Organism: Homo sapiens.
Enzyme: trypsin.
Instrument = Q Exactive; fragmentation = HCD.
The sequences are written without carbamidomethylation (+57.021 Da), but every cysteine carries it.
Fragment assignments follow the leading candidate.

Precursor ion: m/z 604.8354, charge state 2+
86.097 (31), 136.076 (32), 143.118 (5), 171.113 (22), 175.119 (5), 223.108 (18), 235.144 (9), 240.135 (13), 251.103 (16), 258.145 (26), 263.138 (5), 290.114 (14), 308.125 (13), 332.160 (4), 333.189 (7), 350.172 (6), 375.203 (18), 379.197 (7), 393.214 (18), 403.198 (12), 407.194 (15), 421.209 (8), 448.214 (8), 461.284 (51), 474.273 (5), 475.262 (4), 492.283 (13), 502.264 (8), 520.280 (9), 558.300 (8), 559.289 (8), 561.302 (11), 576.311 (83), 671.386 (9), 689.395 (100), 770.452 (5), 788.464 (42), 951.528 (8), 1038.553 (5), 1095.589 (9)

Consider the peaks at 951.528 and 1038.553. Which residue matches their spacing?
A residue mass of 87.032, that of serine (S), matches the observed gap of 87.025.

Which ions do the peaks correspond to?
461.284 → y4
576.311 → y5
689.395 → y6
788.464 → y7
951.528 → y8
1038.553 → y9
1095.589 → y10
171.113 → b2
258.145 → b3
421.209 → b4
520.280 → b5
558.300 → y5-H2O
559.289 → y5-NH3
671.386 → y6-H2O
770.452 → y7-H2O
240.135 → b3-H2O
403.198 → b4-H2O
502.264 → b5-H2O
143.118 → a2
393.214 → a4
492.283 → a5
223.108 → int. SY-CO
235.144 → int. YV-CO
251.103 → int. SY
263.138 → int. YV
290.114 → int. GSY-H2O
308.125 → int. GSY
332.160 → int. SYV-H2O
350.172 → int. SYV
407.194 → int. GSYV
86.097 → imm L/I
136.076 → imm Y

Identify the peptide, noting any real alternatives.
LGSYVIN[Deamidated]GRTK
How sure: near certain, 98%

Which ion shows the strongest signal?
The m/z 689.395 peak is y6, meaning the last 6 residues (INGRTK), charge 1+.